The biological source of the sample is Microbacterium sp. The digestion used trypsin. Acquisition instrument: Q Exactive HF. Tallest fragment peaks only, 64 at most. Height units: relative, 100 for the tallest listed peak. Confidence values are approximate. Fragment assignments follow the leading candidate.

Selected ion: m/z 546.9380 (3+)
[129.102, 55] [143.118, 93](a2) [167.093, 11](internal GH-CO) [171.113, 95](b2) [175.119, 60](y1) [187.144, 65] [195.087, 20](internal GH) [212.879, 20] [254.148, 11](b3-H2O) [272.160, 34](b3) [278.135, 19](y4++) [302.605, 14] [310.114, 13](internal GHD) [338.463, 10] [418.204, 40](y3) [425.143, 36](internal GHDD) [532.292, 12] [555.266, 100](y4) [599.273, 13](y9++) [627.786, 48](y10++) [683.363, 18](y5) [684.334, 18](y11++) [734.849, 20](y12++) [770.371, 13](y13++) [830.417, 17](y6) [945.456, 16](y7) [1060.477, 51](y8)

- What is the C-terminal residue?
  Arginine, i.e. R.

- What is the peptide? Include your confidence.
  VATLGHDDFKHNER (99%)